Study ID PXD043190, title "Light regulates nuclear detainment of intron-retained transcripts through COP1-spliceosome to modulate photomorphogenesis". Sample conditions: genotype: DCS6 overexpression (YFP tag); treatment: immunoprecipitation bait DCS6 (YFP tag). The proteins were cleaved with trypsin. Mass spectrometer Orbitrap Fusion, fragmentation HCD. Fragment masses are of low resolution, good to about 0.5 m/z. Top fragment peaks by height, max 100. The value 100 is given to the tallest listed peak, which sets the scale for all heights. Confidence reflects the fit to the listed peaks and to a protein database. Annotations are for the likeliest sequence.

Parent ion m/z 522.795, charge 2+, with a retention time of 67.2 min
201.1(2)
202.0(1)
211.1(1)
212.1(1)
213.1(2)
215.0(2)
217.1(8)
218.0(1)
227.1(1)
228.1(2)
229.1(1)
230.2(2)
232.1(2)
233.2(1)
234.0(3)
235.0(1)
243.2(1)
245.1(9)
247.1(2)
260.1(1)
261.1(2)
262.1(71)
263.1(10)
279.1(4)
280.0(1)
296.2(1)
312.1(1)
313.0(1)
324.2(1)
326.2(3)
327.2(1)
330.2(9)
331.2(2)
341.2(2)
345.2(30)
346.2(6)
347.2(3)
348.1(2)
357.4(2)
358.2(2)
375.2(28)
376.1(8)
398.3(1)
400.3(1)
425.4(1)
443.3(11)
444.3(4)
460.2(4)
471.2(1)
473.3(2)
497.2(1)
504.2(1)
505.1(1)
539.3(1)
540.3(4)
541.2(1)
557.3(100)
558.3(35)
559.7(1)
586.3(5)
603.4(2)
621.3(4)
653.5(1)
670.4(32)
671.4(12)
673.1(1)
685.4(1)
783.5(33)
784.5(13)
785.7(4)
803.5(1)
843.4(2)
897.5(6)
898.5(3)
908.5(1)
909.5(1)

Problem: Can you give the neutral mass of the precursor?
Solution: The m/z less the proton mass (1.00728), all multiplied by 2, is 1043.575 Da.

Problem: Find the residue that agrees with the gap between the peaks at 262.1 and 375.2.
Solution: For a gap of 113.1, the match is leucine or isoleucine (L/I), with residue mass 113.1.

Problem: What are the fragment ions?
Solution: 345.2 [y3], 557.3 [y5], 279.1 [y5^2], 670.4 [y6], 783.5 [y7], 897.5 [y8], 262.1 [b2], 375.2 [b3], 215.0 [y2-NH3], 540.3 [y5-NH3], 245.1 [b2-NH3], 358.2 [b3-NH3], 234.0 [a2], 376.1 [b3+i], 541.2 [y5-NH3+i], 558.3 [y5+i], 671.4 [y6+i], 784.5 [y7+i], 898.5 [y8+i]

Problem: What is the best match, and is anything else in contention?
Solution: FNLLPDLGR [0.99]

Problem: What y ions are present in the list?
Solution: y3, y5, y6, y7 and y8.

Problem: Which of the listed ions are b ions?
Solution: b2 and b3.

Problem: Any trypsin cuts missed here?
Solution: None present.